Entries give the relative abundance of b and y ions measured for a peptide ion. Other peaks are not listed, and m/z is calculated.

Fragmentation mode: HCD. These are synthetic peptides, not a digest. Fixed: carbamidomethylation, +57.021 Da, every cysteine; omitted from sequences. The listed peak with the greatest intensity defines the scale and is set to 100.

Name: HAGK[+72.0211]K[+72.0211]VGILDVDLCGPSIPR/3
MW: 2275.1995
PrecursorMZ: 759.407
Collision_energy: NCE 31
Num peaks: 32
175.119 64 y1
209.103 2 b2
266.125 1 b3
272.172 100 y2
285.174 12 y5++
333.682 10 b5++
385.256 3 y3
393.700 1 y7++
411.727 26 b7++
466.241 7 b4
468.269 21 b8++
524.811 7 b9++
569.341 33 y5
582.325 7 b10++
626.362 80 y6
631.859 2 b11++
666.357 22 b5
745.914 5 b13++
765.425 46 b6
786.393 1 y7
822.447 41 b7
854.440 1 b15++
899.477 1 y8
935.531 42 b8
1006.048 1 y17++
1048.615 16 b9
1113.572 1 y10
1163.642 28 b10
1262.710 6 b11
1377.737 14 b12
1490.821 8 b13
1707.873 2 b15

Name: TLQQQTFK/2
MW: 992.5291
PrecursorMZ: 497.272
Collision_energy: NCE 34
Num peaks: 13
147.113 54 y1
215.139 43 b2
294.181 29 y2
326.177 2 y5++
343.198 4 b3
390.206 3 y6++
395.229 34 y3
446.748 2 y7++
471.256 2 b4
523.287 24 y4
651.346 38 y5
779.405 100 y6
892.489 10 y7

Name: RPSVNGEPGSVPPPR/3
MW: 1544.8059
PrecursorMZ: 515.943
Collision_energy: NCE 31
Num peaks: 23
175.119 10 y1
233.642 1 y4++
254.161 1 b2
272.172 100 y2
277.656 1 b5++
355.203 1 y7++
369.224 1 y3
403.730 1 y8++
419.214 1 b8++
440.262 1 b4
466.277 10 y4
468.251 1 y9++
496.762 1 y10++
554.305 1 b5
565.346 1 y5
611.326 1 b6
652.378 1 y6
709.399 1 y7
740.369 4 b7
806.452 2 y8
894.443 1 b9
981.475 1 b10
1080.543 1 b11

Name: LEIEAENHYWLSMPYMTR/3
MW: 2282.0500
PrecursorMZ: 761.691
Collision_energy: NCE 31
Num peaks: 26
175.119 19 y1
204.107 1 y3++
243.134 100 b2
276.167 10 y2
356.218 2 b3
407.207 4 y3
485.261 6 b4
550.256 2 b9++
556.298 13 b5
570.270 5 y4
667.323 31 y5
685.340 1 b6
743.354 5 b12++
798.364 16 y6
799.866 7 y12++
857.401 6 b14++
885.396 16 y7
899.906 9 y14++
964.427 8 y15++
998.480 9 y8
1020.969 8 y16++
1085.490 2 y17++
1099.505 3 b9
1184.559 15 y9
1285.585 5 b10
1347.622 10 y10

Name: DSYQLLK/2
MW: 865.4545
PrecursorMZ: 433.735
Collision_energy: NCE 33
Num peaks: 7
147.113 100 y1
203.066 20 b2
260.197 62 y2
373.281 36 y3
501.340 32 y4
664.403 42 y5
751.435 8 y6

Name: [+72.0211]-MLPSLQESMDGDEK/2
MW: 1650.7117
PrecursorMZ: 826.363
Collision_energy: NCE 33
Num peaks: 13
147.113 100 y1
204.069 32 b1
276.155 45 y2
317.153 33 b2
414.206 27 b3
448.204 37 y4
563.231 35 y5
781.303 43 y7
910.346 38 y8
1038.404 29 y9
1151.489 36 y10
1238.521 35 y11
1335.573 35 y12

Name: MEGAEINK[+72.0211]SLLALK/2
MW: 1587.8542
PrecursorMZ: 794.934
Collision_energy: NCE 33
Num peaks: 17
147.113 57 y1
260.197 42 y2
261.090 68 b2
318.112 84 b3
331.234 50 y3
389.149 22 b4
444.318 35 y4
518.192 17 b5
557.402 15 y5
644.434 49 y6
844.550 32 y7
958.593 100 y8
1071.677 56 y9
1200.720 48 y10
1271.757 9 y11
1328.778 46 y12
1457.821 9 y13

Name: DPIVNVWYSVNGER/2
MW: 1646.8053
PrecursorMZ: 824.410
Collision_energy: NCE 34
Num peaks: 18
175.119 27 y1
213.087 30 b2
304.162 1 y2
326.171 61 b3
361.183 5 y3
425.239 16 b4
475.226 8 y4
539.282 14 b5
574.294 6 y5
638.351 14 b6
661.326 23 y6
824.390 43 y7
987.493 1 b8
1010.469 100 y8
1109.537 33 y9
1223.580 91 y10
1322.649 49 y11
1435.733 5 y12

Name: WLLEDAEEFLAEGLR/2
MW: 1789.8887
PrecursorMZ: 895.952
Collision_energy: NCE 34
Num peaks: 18
175.119 31 y1
288.203 3 y2
300.171 85 b2
345.224 39 y3
413.255 13 b3
474.267 9 y4
542.297 6 b4
545.304 30 y5
658.388 21 y6
805.457 46 y7
934.499 48 y8
1063.542 41 y9
1133.515 12 b9
1134.579 63 y10
1249.606 67 y11
1378.649 78 y12
1491.733 100 y13
1604.817 14 y14

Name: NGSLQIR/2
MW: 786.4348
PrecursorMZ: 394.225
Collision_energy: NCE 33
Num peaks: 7
172.072 12 b2
175.119 100 y1
288.203 16 y2
416.262 4 y3
613.330 3 b6
616.378 5 y5
673.399 37 y6

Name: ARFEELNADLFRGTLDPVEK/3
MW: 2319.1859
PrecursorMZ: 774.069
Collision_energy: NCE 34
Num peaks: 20
147.113 10 y1
276.155 14 y2
375.224 1 y3
472.277 25 y4
504.257 2 b4
633.299 3 b5
637.859 3 y11++
731.875 3 b12++
746.383 2 b6
810.910 1 b14++
844.454 1 y15++
860.426 1 b7
867.452 3 b15++
924.966 100 b16++
973.492 5 b17++
973.497 5 y17++
1023.026 9 b18++
1046.490 10 b9
1047.031 1 y18++
1087.547 7 b19++

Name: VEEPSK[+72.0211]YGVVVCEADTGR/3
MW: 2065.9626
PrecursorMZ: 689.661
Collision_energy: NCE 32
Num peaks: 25
175.119 30 y1
229.118 84 b2
232.140 19 y2
333.188 100 y3
358.161 33 b3
371.685 2 b6++
448.215 52 y4
453.216 6 b7++
481.727 18 b8++
519.252 99 y5
531.261 12 b9++
542.246 5 b5
580.795 5 b10++
581.780 2 y11++
648.295 96 y6
710.345 12 b12++
742.362 30 b6
867.898 2 b15++
905.425 11 b7
946.933 3 b17++
962.447 56 b8
1061.515 60 b9
1160.583 20 b10
1162.552 7 y11
1259.652 4 b11

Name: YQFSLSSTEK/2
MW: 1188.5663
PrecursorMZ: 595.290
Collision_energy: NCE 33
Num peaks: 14
147.113 6 y1
276.137 1 y5++
276.155 5 y2
292.129 42 b2
332.679 1 y6++
377.203 10 y3
439.198 3 b3
464.235 13 y4
526.230 1 b4
551.267 28 y5
664.351 14 y6
751.383 36 y7
898.452 100 y8
1026.510 5 y9